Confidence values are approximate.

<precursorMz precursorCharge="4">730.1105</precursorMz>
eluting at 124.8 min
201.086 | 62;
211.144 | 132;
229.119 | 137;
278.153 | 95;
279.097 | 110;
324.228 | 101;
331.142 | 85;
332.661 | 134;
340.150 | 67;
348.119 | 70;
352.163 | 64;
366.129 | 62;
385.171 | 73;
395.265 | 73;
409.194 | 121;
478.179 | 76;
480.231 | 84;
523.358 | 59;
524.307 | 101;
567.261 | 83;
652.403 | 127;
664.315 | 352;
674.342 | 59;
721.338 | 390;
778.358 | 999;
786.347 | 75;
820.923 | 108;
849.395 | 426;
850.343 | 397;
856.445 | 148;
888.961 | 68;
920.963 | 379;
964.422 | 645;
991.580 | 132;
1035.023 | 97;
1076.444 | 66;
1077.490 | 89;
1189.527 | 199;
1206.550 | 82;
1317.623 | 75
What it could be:
1. MAQM(ox)KEDPELKPILAEIDAGGPSAMMK [0.85]
2. M(ox)AQMKEDPELKPILAEIDAGGPSAMMK [0.15]
Molecular formula: C124H209N31O41S4 | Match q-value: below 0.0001
Identified fragments, assuming the first: 201.086 [internal AE], 211.144 [internal PI], 229.119 [internal ID], 278.153 [y2], 324.228 [internal PIL], 331.142 [b3], 332.661 [y6^2+], 352.163 [y7-H2O^2+], 395.265 [internal PILA], 409.194 [y3], 478.179 [b4], 480.231 [y4], 524.307 [internal PILAE], 567.261 [y5], 664.315 [y6], 721.338 [y7], 778.358 [y8], 786.347 [b7-CH4SO], 820.923 [b14^2+], 849.395 [y9], 850.343 [b7], 856.445 [b15^2+], 920.963 [b16^2+], 964.422 [y10], 1035.023 [b18^2+], 1076.444 [b9], 1189.527 [b10], 1206.550 [y12], 1317.623 [b11]

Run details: Sample from Arabidopsis thaliana. Conditions of this sample: material: seedlings; time: 8 days growth, 6 h biotin labelling; medium: liquid medium; extract: streptavidin-purified biotinylated proteins, on-bead trypsin digest. Enzymatic digestion was performed using trypsin. Measured on Q Exactive Plus.